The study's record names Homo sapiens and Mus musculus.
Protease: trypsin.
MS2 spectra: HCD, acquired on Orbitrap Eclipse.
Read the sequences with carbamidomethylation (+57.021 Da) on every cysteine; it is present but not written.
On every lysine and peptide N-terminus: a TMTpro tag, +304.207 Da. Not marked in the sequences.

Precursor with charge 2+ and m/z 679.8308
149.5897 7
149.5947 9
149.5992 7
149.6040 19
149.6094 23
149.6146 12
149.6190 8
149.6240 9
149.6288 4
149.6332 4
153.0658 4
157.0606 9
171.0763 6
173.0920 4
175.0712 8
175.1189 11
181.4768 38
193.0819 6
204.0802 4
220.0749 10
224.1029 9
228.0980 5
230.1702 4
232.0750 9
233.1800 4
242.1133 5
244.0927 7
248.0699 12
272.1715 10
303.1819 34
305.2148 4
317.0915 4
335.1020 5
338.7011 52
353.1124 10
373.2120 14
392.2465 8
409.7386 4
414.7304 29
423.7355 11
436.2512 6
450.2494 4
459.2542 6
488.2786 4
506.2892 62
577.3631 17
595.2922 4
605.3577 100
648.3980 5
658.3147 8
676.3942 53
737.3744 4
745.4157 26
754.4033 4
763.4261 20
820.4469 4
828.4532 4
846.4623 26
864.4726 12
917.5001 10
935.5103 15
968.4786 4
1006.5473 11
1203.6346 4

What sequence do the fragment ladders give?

Taking the precursor at m/z 679.8308 with its charge of 2+, we get a neutral mass of 1357.647 Da.

Here is the b series, read from the N-terminus and starting from a proton (1.007):
b1 392.2465: +391.2392 = S with the terminal +304.21
b2 506.2892: +114.0427 = N
b3 605.3577: +99.0685 = V
b4 676.3942: +71.0365 = A
b5 763.4261: +87.0319 = S
b6 864.4726: +101.0465 = T
b7 935.5103: +71.0377 = A
b8 1006.5473: +71.0370 = A
Whole peptide (MH+, less water) minus the last b ion: 334.10 = an unread stretch

Together the steps give SNVASTAA{334.10}, with each open stretch written as its mass.

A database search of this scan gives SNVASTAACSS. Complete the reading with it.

- C[Carbamidomethyl]SS: calculated 334.095, observed 334.10
Total: 1357.647 Da calculated, 1357.647 Da from the precursor.

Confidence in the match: 0.99
Assigned peaks: 605.36 -> b3, 506.29 -> b2, 676.39 -> b4, 846.46 -> b6-H2O, 745.42 -> b5-H2O, 763.43 -> b5, 577.36 -> a3, 935.51 -> b7, 864.47 -> b6, 248.07 -> CS internal, 1006.55 -> b8, 917.50 -> b7-H2O, 220.07 -> CS-CO internal, 353.11 -> y3, 232.08 -> AC internal, 392.25 -> b1, 175.07 -> y2-H2O, 193.08 -> y2, 335.10 -> y3-H2O, 648.40 -> a4, 305.21 -> whole tag, 173.09 -> TA internal, 488.28 -> b2-H2O, 204.08 -> AC-CO internal